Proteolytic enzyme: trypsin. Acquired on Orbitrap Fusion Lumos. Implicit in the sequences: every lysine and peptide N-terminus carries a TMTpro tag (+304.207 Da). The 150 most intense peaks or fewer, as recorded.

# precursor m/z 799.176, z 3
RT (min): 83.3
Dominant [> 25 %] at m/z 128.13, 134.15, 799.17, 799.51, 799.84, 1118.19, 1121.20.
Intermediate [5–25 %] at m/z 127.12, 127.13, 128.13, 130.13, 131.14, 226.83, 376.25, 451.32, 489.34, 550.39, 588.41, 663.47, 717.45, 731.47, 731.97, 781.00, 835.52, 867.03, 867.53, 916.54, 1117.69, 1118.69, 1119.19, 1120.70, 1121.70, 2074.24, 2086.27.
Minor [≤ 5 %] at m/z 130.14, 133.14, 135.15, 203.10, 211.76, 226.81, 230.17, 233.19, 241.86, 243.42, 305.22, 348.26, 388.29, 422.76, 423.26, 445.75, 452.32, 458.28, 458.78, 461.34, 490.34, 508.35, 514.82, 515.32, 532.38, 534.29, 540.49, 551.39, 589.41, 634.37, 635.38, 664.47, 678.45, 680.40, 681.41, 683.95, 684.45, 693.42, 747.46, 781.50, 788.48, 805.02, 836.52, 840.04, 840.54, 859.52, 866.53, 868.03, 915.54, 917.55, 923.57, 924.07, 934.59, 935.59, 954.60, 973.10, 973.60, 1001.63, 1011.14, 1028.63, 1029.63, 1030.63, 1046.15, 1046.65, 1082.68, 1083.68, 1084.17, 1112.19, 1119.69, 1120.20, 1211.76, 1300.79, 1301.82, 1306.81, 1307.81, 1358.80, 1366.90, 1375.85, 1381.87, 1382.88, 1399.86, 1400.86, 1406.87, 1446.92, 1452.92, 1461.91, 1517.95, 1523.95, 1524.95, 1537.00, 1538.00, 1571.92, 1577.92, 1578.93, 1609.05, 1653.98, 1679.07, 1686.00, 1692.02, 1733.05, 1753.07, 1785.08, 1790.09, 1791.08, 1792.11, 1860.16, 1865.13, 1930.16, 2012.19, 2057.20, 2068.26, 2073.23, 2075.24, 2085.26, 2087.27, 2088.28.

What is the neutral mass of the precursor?
The expression (m/z − 1.00728) × 3 evaluates to 2394.506 Da.

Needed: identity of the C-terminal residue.
Lysine (K)

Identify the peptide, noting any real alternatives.
AIVEAAGLKVGDIVK
Estimated probability: 99%

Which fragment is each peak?
* 451.32 = y1
* 550.39 = y2
* 663.47 = y3
* 835.52 = y5
* 934.59 = y6
* 1366.90 = y7
* 683.95 = y7++
* 1537.00 = y9
* 1679.07 = y11
* 840.04 = y11++
* 376.25 = b1
* 489.34 = b2
* 588.41 = b3
* 717.45 = b4
* 788.48 = b5
* 859.52 = b6
* 916.54 = b7
* 1029.63 = b8
* 731.47 = b9++
* 781.00 = b10++
* 1733.05 = b12
* 867.03 = b12++
* 923.57 = b13++
* 973.10 = b14++
* 532.38 = y2-H2O
* 1001.63 = y14-H2O++
* 348.26 = a1
* 461.34 = a2
* 799.17 = precursor+++
* 305.22 = tag ion
* 127.12 = reporter
* 127.13 = reporter
* 128.13 = reporter
* 128.13 = reporter
* 130.13 = reporter
* 130.14 = reporter
* 131.14 = reporter
* 133.14 = reporter
* 134.15 = reporter
* 135.15 = reporter
* 452.32 = y1 13C
* 490.34 = b2 13C
* 551.39 = y2 13C
* 589.41 = b3 13C
* 664.47 = y3 13C
* 684.45 = y7++ 13C
* 731.97 = b9++ 13C
* 781.50 = b10++ 13C
* 799.51 = precursor+++ 13C
* 799.84 = precursor+++ 13C2
* 836.52 = y5 13C
* 840.54 = y11++ 13C
* 867.53 = b12++ 13C
* 868.03 = b12++ 13C2
* 917.55 = b7 13C
* 924.07 = b13++ 13C
* 935.59 = y6 13C
* 973.60 = b14++ 13C
* 1030.63 = b8 13C
* 1538.00 = y9 13C

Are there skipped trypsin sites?
The number of missed sites is 1: after K9.

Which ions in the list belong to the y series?
y1, y2, y3, y5, y6, y7, y9 and y11.

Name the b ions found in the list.
b1, b2, b3, b4, b5, b6, b7, b8, b9, b10, b12, b13 and b14.

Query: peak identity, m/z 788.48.
That's b5 at m/z 788.48, in other words the first 5 residues (AIVEA), charge 1+.